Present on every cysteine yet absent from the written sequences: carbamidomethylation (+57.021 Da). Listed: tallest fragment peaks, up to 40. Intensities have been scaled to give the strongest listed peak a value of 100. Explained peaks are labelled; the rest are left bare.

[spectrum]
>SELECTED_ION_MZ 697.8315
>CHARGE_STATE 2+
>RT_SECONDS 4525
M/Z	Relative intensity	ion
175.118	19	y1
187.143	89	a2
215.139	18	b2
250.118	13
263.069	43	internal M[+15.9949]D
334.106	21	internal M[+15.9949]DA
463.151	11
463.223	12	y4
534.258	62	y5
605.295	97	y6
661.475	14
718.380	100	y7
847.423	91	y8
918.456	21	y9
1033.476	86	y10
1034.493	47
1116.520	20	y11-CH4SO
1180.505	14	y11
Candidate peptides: {"TLM[+15.9949]DAELAASNSR": "99%"}
Modifications: oxidation on M3 | Formula: C55H95N17O23S | Bond coverage: 9 of 12 | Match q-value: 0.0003 | Observed mass: 1393.648 Da | Residues whose order the peaks leave open: T1-L2, S10-S12

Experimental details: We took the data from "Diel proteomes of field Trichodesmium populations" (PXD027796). Recorded for this sample: organism: Trichodesmium; material: colonies of mixed morphology; setting: open ocean surface, subtropical Atlantic; extract: SDS protein extract, tryptic digest. Proteins were subjected to digestion with trypsin. Spectra from Q Exactive HF.